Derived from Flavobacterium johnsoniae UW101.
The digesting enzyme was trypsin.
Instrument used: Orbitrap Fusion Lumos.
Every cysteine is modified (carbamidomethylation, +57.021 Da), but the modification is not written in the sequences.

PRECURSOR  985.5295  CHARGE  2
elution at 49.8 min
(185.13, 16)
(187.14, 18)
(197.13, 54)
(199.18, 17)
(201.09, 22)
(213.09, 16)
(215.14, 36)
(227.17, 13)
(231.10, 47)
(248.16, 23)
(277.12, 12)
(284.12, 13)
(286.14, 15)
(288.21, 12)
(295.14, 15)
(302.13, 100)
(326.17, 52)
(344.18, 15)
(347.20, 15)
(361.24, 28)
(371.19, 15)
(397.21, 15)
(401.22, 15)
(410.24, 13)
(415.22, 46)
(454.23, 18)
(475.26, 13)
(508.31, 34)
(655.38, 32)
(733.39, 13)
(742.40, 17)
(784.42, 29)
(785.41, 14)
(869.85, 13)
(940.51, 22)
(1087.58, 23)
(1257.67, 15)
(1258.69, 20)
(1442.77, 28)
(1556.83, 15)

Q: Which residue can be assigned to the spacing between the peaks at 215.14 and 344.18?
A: The spacing comes out at 129.04. That corresponds to glutamate (E), residue mass 129.04.

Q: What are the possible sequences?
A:
1) ITEALGGAGLFGVEFFLTK: almost certain

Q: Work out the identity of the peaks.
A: 185.13 -> int(AL), 187.14 -> a(2), 197.13 -> b(2)-H2O, 201.09 -> int(EA), 213.09 -> int(TE-H2O), 215.14 -> b(2), 231.10 -> int(TE), 248.16 -> y(2), 277.12 -> int(EF), 284.12 -> int(TEA-H2O), 286.14 -> int(GVE), 295.14 -> int(FF), 302.13 -> int(TEA), 326.17 -> b(3)-H2O, 344.18 -> b(3), 361.24 -> y(3), 371.19 -> int(EALG), 397.21 -> b(4)-H2O, 415.22 -> b(4), 508.31 -> y(4), 655.38 -> y(5), 784.42 -> y(6), 940.51 -> y(8), 1087.58 -> b(12), 1257.67 -> y(11), 1442.77 -> y(14)

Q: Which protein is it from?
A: Formate-dependent phosphoribosylglycinamide formyltransferase (purT, A5FJ49), residues 243 to 261.

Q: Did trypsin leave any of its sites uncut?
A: The peptide contains none.

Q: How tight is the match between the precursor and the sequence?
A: The error is -5.9 ppm relative to the theoretical m/z of 985.5353.